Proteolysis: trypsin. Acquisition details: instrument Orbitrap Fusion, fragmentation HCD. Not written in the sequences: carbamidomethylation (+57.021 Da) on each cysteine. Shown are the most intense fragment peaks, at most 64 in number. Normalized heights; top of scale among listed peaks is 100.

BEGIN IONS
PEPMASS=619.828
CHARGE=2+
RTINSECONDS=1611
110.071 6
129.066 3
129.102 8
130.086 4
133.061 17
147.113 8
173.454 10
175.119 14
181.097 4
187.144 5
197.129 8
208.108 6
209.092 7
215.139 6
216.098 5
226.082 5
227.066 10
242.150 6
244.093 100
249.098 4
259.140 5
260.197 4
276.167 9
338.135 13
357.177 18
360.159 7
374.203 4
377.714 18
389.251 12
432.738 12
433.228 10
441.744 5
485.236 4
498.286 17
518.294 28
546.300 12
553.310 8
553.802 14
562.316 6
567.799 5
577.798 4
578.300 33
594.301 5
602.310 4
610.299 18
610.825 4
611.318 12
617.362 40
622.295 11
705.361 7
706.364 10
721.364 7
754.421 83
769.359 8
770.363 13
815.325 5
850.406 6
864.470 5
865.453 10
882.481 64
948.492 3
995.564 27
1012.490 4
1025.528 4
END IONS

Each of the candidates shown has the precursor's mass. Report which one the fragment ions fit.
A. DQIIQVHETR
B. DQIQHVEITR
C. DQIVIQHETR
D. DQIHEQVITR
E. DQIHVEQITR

Option B: DQIQHVEITR. The b and y ions that match come to 9 for A, 18 for B, 9 for C, 11 for D and 11 for E.

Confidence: firm
Assigned peaks:
- immonium H, 110.071
- y1, 175.119
- internal IT-CO, 187.144
- internal IT-H2O, 197.129
- internal IT, 215.139
- a2, 216.098
- b2-H2O, 226.082
- b2-NH3, 227.066
- internal QI, 242.150
- b2, 244.093
- y2-NH3, 259.140
- y2, 276.167
- b3, 357.177
- y6++, 377.714
- y3, 389.251
- y7-H2O++, 432.738
- y7-NH3++, 433.228
- y7++, 441.744
- b4, 485.236
- y8++, 498.286
- y4, 518.294
- y9-H2O++, 553.310
- y9-NH3++, 553.802
- y9++, 562.316
- a5, 594.301
- prec-H2O++, 610.825
- prec-NH3++, 611.318
- y5, 617.362
- b5, 622.295
- b6, 721.364
- y6, 754.421
- b7, 850.406
- y7-H2O, 864.470
- y7-NH3, 865.453
- y7, 882.481
- y8, 995.564